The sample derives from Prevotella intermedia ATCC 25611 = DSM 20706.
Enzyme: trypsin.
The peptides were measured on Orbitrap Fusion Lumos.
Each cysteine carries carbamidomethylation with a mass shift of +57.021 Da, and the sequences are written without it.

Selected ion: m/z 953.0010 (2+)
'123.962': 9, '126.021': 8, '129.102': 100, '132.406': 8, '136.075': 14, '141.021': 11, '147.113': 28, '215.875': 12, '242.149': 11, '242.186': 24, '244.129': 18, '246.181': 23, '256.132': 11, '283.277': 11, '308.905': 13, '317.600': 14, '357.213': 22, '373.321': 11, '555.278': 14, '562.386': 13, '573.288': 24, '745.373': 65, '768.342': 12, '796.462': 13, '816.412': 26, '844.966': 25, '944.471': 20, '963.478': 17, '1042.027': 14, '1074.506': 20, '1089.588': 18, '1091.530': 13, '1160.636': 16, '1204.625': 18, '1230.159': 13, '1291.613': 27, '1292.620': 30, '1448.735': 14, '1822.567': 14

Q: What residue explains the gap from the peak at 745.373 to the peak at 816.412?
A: The distance between the peaks is 71.039, which fits the residue mass of alanine (A), 71.037.

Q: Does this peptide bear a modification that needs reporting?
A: No, none to report.

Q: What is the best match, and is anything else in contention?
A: TDLKDKIQFAPASDEVK
Estimated confidence: confident, 99%

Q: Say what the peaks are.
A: 129.102 y1-H2O, 147.113 y1, 242.149 int IQ, 242.186 int LK, 244.129 int KD, 246.181 y2, 357.213 y3-H2O, 555.278 b5-H2O, 573.288 b5, 745.373 y7, 796.462 b7-H2O, 816.412 y8, 844.966 y15^2, 963.478 y9, 1074.506 y10-NH3, 1089.588 b9, 1091.530 y10, 1160.636 b10, 1204.625 y11